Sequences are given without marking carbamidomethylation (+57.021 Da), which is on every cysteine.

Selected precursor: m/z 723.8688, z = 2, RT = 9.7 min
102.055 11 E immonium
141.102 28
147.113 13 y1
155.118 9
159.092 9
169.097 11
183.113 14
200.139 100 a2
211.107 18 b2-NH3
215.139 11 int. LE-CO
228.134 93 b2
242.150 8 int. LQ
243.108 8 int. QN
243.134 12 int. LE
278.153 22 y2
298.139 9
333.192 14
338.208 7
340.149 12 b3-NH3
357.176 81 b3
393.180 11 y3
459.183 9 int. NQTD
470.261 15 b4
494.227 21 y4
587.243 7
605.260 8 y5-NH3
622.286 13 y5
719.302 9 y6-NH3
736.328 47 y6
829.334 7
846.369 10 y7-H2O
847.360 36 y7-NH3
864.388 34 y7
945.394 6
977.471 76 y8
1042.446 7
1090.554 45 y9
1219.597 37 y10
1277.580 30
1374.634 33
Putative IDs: {"NLEILQNQTDMK": 0.99}
Explained intensity: 80%; Backbone bonds with an ion: 10 of 11; Order not fixed by the main ion series: N1-L2

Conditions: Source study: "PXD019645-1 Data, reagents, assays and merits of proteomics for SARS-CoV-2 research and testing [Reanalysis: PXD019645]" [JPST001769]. Proteins were digested with trypsin. Mass spectrometer used: Orbitrap Fusion Lumos.